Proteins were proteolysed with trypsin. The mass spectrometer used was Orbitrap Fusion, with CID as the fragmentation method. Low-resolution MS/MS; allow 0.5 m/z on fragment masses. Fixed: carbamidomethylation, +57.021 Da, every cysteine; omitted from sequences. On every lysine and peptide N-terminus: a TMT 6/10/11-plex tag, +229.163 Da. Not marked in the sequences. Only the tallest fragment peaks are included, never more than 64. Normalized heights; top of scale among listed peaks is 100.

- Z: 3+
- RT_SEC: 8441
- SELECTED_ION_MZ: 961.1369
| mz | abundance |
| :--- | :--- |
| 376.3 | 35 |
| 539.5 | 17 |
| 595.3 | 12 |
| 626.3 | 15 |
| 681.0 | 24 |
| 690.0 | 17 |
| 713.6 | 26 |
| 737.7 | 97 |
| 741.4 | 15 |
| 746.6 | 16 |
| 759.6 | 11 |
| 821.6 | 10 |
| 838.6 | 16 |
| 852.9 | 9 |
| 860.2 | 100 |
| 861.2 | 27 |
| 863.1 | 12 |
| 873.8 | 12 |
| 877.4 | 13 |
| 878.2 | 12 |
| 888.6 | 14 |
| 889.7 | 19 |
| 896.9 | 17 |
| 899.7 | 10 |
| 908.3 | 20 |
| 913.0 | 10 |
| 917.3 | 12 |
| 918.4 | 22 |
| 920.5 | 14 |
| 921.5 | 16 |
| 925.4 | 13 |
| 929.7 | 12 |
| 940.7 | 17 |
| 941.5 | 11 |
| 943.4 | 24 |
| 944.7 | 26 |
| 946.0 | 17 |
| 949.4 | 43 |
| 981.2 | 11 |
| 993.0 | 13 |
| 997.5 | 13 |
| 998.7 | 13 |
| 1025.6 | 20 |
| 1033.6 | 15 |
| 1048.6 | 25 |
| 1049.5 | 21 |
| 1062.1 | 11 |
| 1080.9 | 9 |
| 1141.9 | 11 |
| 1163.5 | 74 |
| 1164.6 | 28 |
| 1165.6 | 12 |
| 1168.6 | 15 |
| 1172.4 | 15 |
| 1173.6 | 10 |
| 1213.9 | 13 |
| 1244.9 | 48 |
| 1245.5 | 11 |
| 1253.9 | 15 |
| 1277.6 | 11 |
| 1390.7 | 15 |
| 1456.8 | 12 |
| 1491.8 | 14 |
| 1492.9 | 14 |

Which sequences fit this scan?
YMAPEVLDETIQVDCFDSYK
ID confidence: firm, 99%

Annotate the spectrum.
y1 376.3; y2 539.5; b3 595.3; y3 626.3; b10-H2O²⁺ 681.0; b10²⁺ 690.0; b11-H2O²⁺ 737.7; y4 741.4; b11²⁺ 746.6; b5 821.6; b13²⁺ 860.2; y5 888.6; b6 920.5; b15²⁺ 997.5; b7 1033.6; y6 1048.6; y6+i 1049.5; b16-H2O²⁺ 1062.1; y7 1163.5; y7+i 1164.6; b18²⁺ 1172.4; b19-H2O²⁺ or y19²⁺ 1244.9; b19²⁺ 1253.9; b9 1277.6; y9 1390.7; b11 1491.8; b11+i 1492.9

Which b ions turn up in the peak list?
b3, b5, b6, b7, b9, b10, b11, b13, b15, b18 and b19.

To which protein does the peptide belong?
Activin receptor type-1 (ACVR1, Q04771), residues 381 to 400.